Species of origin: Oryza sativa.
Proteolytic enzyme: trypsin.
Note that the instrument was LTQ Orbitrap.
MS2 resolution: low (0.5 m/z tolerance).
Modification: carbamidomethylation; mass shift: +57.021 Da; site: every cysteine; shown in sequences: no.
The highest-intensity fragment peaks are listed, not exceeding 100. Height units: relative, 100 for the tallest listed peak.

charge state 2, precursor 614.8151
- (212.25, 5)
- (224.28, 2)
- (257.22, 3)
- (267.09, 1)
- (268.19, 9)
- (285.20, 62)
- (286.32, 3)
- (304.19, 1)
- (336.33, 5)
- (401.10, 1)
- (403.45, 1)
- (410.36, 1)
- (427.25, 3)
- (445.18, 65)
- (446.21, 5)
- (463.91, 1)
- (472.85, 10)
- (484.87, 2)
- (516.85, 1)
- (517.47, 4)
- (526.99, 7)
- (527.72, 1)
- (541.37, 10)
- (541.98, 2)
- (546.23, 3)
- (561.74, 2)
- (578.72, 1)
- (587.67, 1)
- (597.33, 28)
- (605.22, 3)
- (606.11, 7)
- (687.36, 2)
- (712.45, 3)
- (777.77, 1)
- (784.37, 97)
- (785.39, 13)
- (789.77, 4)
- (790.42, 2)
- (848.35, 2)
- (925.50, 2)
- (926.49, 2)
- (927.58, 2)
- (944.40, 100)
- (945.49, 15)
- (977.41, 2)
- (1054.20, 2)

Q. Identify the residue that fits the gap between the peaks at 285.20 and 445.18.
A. Between the peaks lies a gap of 159.98, matching cysteine (C) with carbamidomethylation, for which the residue mass is 160.03.

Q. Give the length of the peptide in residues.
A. Peptide length = 10 residues.

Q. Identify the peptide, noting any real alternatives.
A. FHCPAVNVER
Probability: 99%

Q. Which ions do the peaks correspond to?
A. {"a2": 257.22, "b2-NH3": 268.19, "b2": 285.20, "b3-H2O": 427.25, "b3": 445.18, "b3 iso1": 446.21, "y8²⁺": 472.85, "y4": 517.47, "y9²⁺": 541.37, "y6": 687.36, "b6": 712.45, "y7": 784.37, "y7 iso1": 785.39, "b8": 925.50, "y8-H2O": 926.49, "y8-NH3": 927.58, "y8": 944.40, "y8 iso1": 945.49}

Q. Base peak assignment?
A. The identity of the m/z 944.40 peak is y8: the last 8 residues (CPAVNVER), charge 1+.